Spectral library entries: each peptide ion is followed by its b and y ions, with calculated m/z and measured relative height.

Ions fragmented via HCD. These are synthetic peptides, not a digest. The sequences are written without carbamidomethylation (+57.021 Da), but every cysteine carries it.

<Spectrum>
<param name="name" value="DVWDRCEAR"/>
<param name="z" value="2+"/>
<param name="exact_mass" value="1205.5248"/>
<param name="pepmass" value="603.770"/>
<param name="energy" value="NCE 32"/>
<peak_mz>546.256 246.156 346.169 961.383 175.119 535.229 215.103 496.722 1032.420 403.682 672.310 375.199 832.341 401.182</peak_mz>
<h>100 67 67 35 22 10 8 8 8 3 3 2 2 1</h>
<assignment>"y8²⁺" "y2" "y5²⁺" "b7" "y1" "y4" "b2" "y7²⁺" "b8" "y6²⁺" "b5" "y3" "b6" "b3"</assignment>
</Spectrum>

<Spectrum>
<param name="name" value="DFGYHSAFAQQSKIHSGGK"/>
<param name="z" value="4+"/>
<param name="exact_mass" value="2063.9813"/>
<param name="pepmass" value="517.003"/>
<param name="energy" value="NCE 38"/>
<peak_mz>348.188 485.247 147.113 813.458 598.331 261.156 723.378 734.336 204.134 528.274 726.426 941.516 570.810 407.233 644.344 679.862 263.103 601.636 1069.575 791.908 1140.612</peak_mz>
<h>100 90 80 76 73 42 40 40 37 33 32 28 27 23 20 18 16 14 12 10 9</h>
<assignment>"y4" "y5" "y1" "y8" "y6" "y3" "y14²⁺" "b13²⁺" "y2" "y15³⁺" "y7" "y9" "y11²⁺" "y8²⁺" "y12²⁺" "y13²⁺" "b2" "y17³⁺" "y10" "y15²⁺" "y11"</assignment>
</Spectrum>

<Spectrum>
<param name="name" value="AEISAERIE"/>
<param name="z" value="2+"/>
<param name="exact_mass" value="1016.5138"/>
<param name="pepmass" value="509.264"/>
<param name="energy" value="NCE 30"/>
<peak_mz>704.357 201.087 817.441 617.325 148.060 546.288 409.224 314.171 417.246 757.384 870.468 261.145 352.682 401.203</peak_mz>
<h>100 60 51 28 22 14 9 7 5 4 3 2 2 2</h>
<assignment>"y6" "b2" "y7" "y5" "y1" "y4" "y7²⁺" "b3" "y3" "b7" "b8" "y2" "y6²⁺" "b4"</assignment>
</Spectrum>

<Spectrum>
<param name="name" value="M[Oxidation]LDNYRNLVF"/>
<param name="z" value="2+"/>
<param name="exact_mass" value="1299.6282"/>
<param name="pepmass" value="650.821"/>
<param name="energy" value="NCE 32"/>
<peak_mz>462.206 166.086 1040.516 923.404 1036.488 925.489 518.748 261.127 265.155 811.446 648.383 1135.556 376.154 1153.600</peak_mz>
<h>100 86 74 73 50 36 31 27 20 18 13 12 9 9</h>
<assignment>"b7²⁺" "y1" "y8" "b7" "b8" "y7" "b8²⁺" "b2" "y2" "y6" "y5" "b9" "b3" "y9"</assignment>
</Spectrum>